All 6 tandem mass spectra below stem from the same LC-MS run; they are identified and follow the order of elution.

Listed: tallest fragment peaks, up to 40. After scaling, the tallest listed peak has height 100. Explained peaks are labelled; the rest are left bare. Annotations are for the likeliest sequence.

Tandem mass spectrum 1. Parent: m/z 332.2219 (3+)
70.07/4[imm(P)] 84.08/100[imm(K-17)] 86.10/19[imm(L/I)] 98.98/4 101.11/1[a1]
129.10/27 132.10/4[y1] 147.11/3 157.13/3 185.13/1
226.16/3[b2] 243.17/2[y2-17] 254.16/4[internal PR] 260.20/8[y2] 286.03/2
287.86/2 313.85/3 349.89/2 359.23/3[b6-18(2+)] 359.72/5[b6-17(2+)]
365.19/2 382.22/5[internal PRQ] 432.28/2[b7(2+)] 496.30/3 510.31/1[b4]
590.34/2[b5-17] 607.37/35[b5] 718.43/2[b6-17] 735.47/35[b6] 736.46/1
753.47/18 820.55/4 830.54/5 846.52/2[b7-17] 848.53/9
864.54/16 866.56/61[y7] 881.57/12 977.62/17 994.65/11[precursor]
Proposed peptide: KPRQPKKL
Confidence: very strong
Elemental formula: C45H83N15O10 | Monoisotopic mass: 993.6447 Da | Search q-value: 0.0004 | Taxon: Homo sapiens

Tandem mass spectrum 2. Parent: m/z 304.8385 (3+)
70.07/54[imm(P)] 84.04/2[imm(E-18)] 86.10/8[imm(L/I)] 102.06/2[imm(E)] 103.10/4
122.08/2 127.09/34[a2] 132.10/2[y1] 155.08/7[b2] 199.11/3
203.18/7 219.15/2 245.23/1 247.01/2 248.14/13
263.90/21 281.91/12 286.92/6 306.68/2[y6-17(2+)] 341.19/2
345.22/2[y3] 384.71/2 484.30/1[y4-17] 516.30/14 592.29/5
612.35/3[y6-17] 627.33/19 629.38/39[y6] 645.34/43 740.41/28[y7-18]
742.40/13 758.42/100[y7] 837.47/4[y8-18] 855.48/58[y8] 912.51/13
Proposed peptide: GPEGARRGL
Confidence: very strong
Elemental formula: C37H65N15O12 | Monoisotopic mass: 911.4937 Da | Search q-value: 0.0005 | Taxon: Homo sapiens

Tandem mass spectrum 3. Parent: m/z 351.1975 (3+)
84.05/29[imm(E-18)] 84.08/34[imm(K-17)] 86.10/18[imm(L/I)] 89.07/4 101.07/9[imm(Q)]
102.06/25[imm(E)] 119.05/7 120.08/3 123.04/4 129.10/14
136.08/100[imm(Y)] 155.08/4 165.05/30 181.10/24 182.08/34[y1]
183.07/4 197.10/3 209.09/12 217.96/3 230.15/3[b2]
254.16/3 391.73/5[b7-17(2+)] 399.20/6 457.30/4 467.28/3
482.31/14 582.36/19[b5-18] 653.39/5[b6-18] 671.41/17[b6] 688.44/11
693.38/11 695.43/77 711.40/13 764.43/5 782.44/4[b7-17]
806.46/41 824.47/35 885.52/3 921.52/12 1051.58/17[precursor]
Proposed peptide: KTKLEAQAY
Confidence: strong
Elemental formula: C47H78N12O15 | Monoisotopic mass: 1050.5710 Da | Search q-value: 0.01 | Taxon: Homo sapiens

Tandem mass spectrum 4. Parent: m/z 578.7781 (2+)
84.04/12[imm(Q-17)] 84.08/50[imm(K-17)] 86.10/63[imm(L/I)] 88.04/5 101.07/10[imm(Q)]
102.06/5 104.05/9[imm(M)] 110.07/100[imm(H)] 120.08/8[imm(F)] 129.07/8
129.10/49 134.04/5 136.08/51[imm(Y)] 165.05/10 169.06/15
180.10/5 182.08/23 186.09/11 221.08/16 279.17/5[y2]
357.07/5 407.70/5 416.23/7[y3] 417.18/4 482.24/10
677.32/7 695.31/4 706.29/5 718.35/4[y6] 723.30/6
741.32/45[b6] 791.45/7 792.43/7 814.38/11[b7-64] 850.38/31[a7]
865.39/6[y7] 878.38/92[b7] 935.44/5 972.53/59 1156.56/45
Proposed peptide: KYM(ox)SSQHLF
Confidence: very strong
Elemental formula: C52H77N13O15S | Monoisotopic mass: 1155.5383 Da | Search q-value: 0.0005 | Taxon: Homo sapiens

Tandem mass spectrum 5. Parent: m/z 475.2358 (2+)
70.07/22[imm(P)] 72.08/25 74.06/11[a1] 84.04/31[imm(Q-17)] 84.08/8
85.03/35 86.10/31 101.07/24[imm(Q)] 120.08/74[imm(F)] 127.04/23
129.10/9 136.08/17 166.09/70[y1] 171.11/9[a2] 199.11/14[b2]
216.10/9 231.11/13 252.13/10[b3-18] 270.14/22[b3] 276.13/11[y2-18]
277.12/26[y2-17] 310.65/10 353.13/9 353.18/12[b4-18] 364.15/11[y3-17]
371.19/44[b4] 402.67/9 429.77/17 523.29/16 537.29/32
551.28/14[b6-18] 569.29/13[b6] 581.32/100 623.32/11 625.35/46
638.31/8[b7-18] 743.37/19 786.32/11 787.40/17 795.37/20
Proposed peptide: TPATPTSQF
Confidence: very strong
Elemental formula: C42H64N10O15 | Monoisotopic mass: 948.4553 Da | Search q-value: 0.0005 | Taxon: Homo sapiens

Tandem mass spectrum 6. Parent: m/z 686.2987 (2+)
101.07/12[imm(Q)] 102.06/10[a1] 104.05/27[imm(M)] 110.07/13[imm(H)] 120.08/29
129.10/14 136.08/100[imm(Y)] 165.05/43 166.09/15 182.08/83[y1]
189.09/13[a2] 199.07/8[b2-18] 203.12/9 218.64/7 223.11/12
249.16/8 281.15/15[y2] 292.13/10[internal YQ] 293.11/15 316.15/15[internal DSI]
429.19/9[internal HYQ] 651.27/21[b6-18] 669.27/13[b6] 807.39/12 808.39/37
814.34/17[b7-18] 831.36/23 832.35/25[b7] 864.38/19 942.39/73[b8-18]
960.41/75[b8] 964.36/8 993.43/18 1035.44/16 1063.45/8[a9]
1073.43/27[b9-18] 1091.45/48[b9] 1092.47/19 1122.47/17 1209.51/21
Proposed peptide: ESDSIHYQMVY
Confidence: very strong
Elemental formula: C60H86N14O21S | Monoisotopic mass: 1370.5813 Da | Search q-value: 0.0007 | Taxon: Homo sapiens

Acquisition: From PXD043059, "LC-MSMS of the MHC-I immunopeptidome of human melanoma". This one is from Homo sapiens. Conditions of this sample: extract: MHC class I immunoprecipitated peptides. Note that the peptides were measured with no protease digestion. Spectra from orbitrap.